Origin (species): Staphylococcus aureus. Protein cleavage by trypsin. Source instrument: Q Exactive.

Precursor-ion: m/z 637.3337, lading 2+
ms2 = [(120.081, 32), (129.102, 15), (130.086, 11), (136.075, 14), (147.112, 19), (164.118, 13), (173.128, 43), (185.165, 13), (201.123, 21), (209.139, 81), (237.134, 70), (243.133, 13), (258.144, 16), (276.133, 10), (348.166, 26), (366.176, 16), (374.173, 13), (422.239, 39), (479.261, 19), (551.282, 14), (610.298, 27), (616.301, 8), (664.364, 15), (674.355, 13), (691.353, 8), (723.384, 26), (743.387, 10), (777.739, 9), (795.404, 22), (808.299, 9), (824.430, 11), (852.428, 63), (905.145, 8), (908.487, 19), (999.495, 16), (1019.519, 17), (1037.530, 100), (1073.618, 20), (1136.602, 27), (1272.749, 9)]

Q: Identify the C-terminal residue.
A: That is lysine (K).

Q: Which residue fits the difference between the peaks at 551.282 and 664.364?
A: The peaks are 113.082 apart, matching leucine or isoleucine (L/I) with residue mass 113.084.

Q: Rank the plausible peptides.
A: HVELMLEFQK (prob. 0.99)

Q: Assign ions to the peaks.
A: 147.112 (y1); 422.239 (y3); 551.282 (y4); 664.364 (y5); 795.404 (y6); 908.487 (y7); 1037.530 (y8); 1136.602 (y9); 237.134 (b2); 366.176 (b3); 479.261 (b4); 610.298 (b5); 723.384 (b6); 852.428 (b7); 999.495 (b8); 129.102 (y1-18); 130.086 (y1-17); 258.144 (y2-17); 1019.519 (y8-18); 348.166 (b3-18); 209.139 (a2); 824.430 (a7); 243.133 (int. EL); 276.133 (int. FQ); 374.173 (int. ELM); 120.081 (imm(F))

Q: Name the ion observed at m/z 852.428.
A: m/z 852.428, ion b7, the first 7 residues (HVELMLE), charge 1+.

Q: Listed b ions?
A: b2, b3, b4, b5, b6, b7 and b8.